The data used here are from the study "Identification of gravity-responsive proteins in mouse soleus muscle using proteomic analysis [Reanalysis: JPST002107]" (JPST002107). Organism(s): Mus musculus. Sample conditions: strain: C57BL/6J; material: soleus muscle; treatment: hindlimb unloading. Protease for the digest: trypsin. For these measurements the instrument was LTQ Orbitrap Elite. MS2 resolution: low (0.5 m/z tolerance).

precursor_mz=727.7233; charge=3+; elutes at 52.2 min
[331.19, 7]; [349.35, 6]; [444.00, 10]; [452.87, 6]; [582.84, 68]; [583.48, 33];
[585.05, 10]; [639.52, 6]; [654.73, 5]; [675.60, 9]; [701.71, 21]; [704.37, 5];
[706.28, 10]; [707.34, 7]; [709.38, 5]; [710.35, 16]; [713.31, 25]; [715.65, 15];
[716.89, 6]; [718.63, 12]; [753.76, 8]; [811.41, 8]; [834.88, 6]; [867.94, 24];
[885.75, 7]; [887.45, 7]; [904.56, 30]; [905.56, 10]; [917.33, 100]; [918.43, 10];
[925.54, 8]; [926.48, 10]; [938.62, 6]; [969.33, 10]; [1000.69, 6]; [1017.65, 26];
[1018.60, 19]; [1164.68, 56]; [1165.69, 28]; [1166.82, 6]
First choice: [+57.0215]-YKVLNASAIPEGQYIDSKK (40%); else YK[+57.0215]VLNASAIPEGQYIDSKK (30%)
Positional isomers that this scan does not fully resolve.
Interpreted peaks (first sequence):
b2-H2O 331.19
b2 349.35
b8++ 452.87
y10++ 582.84
y11++ 639.52
y18+++ 654.73
y13-H2O++ 709.38
y13++ 718.63
y16++ 867.94
b8-NH3 887.45
b8 904.56
b8 isotope 905.56
y17++ 917.33
y8 938.62
b9-NH3 1000.69
b9 1017.65
b9 isotope 1018.60
y10 1164.68
y10 isotope 1165.69